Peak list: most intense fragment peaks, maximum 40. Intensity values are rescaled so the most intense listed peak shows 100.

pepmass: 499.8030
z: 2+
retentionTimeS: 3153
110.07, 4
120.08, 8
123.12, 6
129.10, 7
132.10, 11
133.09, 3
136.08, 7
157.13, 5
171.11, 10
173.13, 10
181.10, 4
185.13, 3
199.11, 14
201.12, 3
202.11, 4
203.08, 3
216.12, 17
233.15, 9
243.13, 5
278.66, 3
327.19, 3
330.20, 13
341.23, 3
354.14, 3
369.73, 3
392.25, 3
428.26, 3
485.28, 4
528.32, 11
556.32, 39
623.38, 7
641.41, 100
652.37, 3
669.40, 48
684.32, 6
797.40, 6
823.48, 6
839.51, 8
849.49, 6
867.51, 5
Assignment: ALRSQLPTL
Estimated confidence: firm, 99%
Monoisotopic mass: 997.5920 Da; Intensity explained: 65%; Source protein: Transcriptional coactivator YAP1 (YAP1, P46937); Location: 347-355; Observed mass: 997.591 Da
Peak annotations: 132.10 is y(1), 157.13 is a(2), 185.13 is b(2), 233.15 is y(2), 278.66 is b(5)²⁺, 330.20 is y(3), 341.23 is b(3), 428.26 is b(4), 485.28 is internal LRSQ, 528.32 is a(5), 556.32 is b(5), 641.41 is a(6), 669.40 is b(6), 839.51 is a(8), 849.49 is b(8)-H2O, 867.51 is b(8)

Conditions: Taxonomy: Homo sapiens. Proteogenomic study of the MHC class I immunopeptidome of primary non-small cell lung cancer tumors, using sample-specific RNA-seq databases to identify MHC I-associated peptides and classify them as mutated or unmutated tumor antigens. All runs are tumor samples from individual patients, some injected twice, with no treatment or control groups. The sample: material: lung tumor tissue; clinical group: non-small cell lung carcinoma; extract: MHC class I immunoprecipitation (W6/32), eluted peptides. Was there a digestion step? No, the peptides were measured without protease treatment. Mass spectrometer: orbitrap.